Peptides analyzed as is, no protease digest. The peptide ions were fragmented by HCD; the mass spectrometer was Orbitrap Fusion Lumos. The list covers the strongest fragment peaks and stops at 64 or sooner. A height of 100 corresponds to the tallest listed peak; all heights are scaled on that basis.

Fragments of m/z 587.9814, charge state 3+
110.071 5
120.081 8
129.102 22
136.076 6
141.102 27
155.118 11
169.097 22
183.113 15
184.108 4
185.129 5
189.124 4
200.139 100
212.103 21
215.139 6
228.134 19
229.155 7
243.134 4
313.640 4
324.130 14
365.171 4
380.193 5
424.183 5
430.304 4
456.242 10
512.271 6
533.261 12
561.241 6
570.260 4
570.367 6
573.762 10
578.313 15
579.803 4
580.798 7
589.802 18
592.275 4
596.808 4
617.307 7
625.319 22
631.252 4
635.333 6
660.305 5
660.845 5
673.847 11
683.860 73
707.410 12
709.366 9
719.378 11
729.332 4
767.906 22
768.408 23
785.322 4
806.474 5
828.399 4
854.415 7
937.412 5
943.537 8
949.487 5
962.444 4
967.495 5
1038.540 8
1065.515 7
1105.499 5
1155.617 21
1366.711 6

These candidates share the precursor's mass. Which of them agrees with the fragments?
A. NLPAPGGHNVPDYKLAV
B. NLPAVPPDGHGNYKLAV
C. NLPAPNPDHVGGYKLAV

NLPAPNPDHVGGYKLAV (C). Tally of matched b and y ions: 10 for A, 8 for B and 13 for C.

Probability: 0.99
Fragment assignments: 189.124 = y2+; 430.304 = y4+; 707.410 = y7+; 806.474 = y8+; 943.537 = y9+; 1155.617 = y11+; 578.313 = y11++; 635.333 = y12++; 1366.711 = y13+; 683.860 = y13++; 719.378 = y14++; 767.906 = y15++; 512.271 = y15+++; 228.134 = b2+; 200.139 = a2+; 141.102 = int(PA-CO); 169.097 = int(PA); 184.108 = int(PN-CO); 185.129 = int(LA); 212.103 = int(PN); 380.193 = int(PAPN); 424.183 = int(PNPD); 561.241 = int(PNPDH); 592.275 = int(PAPNPD); 110.071 = imm H; 136.076 = imm Y; 768.408 = y15++ 13C